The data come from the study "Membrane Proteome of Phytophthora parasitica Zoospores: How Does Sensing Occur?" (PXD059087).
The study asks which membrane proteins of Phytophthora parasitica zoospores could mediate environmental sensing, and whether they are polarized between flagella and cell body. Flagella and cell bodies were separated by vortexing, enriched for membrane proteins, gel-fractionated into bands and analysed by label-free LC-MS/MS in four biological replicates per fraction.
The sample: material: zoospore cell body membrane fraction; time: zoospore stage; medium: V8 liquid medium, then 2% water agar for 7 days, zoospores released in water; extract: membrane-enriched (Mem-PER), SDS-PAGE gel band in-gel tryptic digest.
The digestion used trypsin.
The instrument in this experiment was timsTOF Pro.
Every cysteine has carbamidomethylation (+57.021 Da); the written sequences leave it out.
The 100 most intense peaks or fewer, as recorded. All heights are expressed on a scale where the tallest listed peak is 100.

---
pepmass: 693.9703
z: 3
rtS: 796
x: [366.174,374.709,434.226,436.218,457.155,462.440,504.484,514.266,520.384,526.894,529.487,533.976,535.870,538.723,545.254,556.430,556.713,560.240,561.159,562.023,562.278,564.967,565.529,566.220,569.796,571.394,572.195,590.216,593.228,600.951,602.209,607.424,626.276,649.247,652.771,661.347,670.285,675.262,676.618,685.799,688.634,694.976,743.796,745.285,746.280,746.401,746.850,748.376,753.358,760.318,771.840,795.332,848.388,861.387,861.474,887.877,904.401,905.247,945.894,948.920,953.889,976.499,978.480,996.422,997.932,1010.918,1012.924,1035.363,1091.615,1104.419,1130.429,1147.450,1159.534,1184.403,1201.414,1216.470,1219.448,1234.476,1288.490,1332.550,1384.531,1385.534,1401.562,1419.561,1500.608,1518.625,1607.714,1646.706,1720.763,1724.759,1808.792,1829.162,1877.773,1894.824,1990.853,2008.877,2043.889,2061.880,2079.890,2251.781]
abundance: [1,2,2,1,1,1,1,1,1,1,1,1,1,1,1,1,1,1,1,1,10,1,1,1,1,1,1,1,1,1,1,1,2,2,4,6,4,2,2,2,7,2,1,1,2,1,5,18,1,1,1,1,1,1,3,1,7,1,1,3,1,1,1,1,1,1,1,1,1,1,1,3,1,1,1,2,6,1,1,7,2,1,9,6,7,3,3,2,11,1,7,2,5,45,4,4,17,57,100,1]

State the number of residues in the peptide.
Its length is 18 residues.

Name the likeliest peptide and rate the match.
1. ANSSNDERDDDLSVQQMR | 99%

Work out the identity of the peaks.
366.17: y6-17^2 | 434.23: y3 | 545.25: y4-17 | 562.28: y4 | 572.20: b6-17 | 661.35: y5 | 748.38: y6 | 861.47: y7 | 887.88: b16^2 | 904.40: y15^2 | 976.50: y8 | 996.42: y17-17^2 | 1104.42: b10 | 1219.45: b11 | 1332.55: b12 | 1401.56: b13-18 | 1419.56: b13 | 1500.61: b14-18 | 1518.63: b14 | 1646.71: b15 | 1720.76: y14 | 1877.77: y16-17 | 1894.82: y16 | 1990.85: y17-18 | 2008.88: y17

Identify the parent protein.
1,3-beta-glucan synthase (L914_15783, W2MQK8), residues 2486 to 2503; it is shared, with other genes numbering 2.

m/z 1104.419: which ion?
Peak at m/z 1104.419, assigned b10: the first 10 residues (ANSSNDERDD), charge 1+.

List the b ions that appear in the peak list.
b10, b11, b12, b13, b14, b15 and b16.